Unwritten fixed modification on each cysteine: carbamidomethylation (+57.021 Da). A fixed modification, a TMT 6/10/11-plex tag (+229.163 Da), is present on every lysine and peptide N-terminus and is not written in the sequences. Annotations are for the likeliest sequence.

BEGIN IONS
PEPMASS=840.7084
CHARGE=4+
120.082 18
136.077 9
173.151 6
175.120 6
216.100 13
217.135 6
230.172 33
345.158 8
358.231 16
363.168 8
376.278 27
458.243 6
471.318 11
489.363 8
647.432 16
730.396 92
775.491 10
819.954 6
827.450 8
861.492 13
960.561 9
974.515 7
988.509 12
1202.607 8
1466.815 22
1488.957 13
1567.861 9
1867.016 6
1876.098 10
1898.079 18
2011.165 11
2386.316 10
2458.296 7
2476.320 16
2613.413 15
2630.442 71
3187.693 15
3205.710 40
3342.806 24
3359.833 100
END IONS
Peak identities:
| m/z | ion |
|---|---|
| 120.082 | immonium F |
| 230.172 | intact tag |
| 358.231 | b1+ |
| 376.278 | y1+ |
| 471.318 | b2+ |
| 489.363 | y2+ |
| 647.432 | y4+ |
| 730.396 | b5+ |
| 775.491 | y5+ |
| 827.450 | b6+ |
| 974.515 | b7+ |
| 1202.607 | b9+ |
| 1488.957 | y10+ |
| 1898.079 | y14+ |
| 2011.165 | y15+ |
| 2386.316 | y18+ |
| 2613.413 | y20-NH3+ |
| 2630.442 | y20+ |
| 3359.833 | prec+ |
Leading candidate: QLSGDPFNNFISANDKGSLVQGTIK, carrying a sodium ion in place of a proton (+21.982 Da) at an undetermined site
Probability: 0.90
Protein's organism: Cupriavidus necator

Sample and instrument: Species sampled: Cupriavidus necator H16. Conditions of this sample: strain: H16; material: cells. The protein sample was treated with trypsin for digestion. Instrument: Q Exactive. Note that fragments of known charge are reported as if singly charged.